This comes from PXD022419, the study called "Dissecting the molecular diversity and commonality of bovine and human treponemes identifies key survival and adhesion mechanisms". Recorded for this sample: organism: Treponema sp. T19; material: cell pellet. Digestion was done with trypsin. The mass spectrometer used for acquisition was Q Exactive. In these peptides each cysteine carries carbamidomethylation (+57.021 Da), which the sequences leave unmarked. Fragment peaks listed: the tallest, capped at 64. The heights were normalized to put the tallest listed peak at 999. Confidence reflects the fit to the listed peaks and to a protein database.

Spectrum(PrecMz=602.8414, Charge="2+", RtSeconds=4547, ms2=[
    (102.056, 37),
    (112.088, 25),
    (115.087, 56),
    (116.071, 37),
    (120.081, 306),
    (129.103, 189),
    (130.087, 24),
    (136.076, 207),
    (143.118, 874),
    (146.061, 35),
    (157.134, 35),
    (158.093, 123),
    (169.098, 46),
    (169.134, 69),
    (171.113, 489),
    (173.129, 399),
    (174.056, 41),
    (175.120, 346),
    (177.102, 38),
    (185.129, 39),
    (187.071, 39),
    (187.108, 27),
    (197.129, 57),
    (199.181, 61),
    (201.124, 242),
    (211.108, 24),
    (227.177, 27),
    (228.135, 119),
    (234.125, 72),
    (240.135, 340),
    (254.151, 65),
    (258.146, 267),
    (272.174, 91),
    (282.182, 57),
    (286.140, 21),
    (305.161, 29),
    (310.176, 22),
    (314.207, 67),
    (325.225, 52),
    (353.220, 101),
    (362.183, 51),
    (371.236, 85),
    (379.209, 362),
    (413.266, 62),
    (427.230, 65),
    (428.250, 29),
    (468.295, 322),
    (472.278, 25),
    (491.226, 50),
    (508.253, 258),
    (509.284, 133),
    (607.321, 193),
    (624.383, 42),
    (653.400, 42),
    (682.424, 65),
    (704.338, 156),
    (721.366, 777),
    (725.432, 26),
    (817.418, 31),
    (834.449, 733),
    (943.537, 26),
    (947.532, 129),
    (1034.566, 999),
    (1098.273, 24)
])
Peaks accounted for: {"175.120": "y1", "379.209": "y3", "508.253": "y4", "607.321": "y5", "721.366": "y6", "834.449": "y7", "947.532": "y8", "1034.566": "y9", "171.113": "b2", "258.146": "b3", "158.093": "y1-NH3", "305.161": "y2-NH3", "362.183": "y3-NH3", "491.226": "y4-NH3", "704.338": "y6-NH3", "817.418": "y7-NH3", "240.135": "b3-H2O", "353.220": "b4-H2O", "143.118": "a2", "169.098": "int. VS-H2O", "173.129": "int. SL-CO", "187.071": "int. EG", "187.108": "int. VS", "199.181": "int. LL-CO", "201.124": "int. SL", "227.177": "int. LL", "228.135": "int. LN", "286.140": "int. VEG", "314.207": "int. SLL", "428.250": "int. SLLN", "102.056": "E immonium", "112.088": "R-NH3 immonium", "120.081": "F immonium"}
Call: AVSLLNVEGFR 0.99
Modifications: none | Molecular formula: C54H89N15O16 | Theoretical neutral mass: 1203.6612 Da | Share of listed intensity explained: 79% | Cleavages seen: 8 of 10 | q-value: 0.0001 | Source protein: AbgT transporter (HMPREF9195_01806, A0AA87NP02) | Location: 66-76 | Measured neutral mass: 1203.668 Da